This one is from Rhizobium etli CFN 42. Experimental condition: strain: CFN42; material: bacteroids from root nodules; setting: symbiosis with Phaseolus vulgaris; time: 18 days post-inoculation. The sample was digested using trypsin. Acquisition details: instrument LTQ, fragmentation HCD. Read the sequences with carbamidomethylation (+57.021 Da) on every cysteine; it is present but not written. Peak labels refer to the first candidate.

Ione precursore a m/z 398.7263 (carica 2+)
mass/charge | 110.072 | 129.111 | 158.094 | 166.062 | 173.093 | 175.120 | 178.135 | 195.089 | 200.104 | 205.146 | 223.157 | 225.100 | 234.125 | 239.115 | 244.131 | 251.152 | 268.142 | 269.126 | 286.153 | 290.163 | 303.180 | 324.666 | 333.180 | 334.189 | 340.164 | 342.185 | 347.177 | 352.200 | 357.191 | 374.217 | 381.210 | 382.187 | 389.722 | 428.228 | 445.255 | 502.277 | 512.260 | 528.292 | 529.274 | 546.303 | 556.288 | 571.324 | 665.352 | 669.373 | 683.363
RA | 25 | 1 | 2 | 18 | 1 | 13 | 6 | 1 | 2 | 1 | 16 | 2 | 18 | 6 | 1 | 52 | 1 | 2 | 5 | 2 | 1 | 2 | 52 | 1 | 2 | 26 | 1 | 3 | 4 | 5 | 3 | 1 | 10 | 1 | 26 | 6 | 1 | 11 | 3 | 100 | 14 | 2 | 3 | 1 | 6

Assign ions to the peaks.
  175.12 y1
  303.18 y2
  374.22 y3
  445.26 y4
  546.30 y5
  683.36 y6
  342.19 y6 2+
  251.15 b2
  352.20 b3
  158.09 y1-NH3
  286.15 y2-NH3
  357.19 y3-NH3
  428.23 y4-NH3
  528.29 y5-H2O
  529.27 y5-NH3
  665.35 y6-H2O
  333.18 y6-H2O 2+
  334.19 b3-H2O
  223.16 a2
  389.72 parent-H2O 2+
  173.09 int TA
  200.10 int AQ
  239.12 int HT
  244.13 int TAA
  110.07 immonium H

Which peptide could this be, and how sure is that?
LHTAAQR
Estimated probability: 99%

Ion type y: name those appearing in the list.
y1, y2, y3, y4, y5 and y6.

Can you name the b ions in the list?
b2 and b3.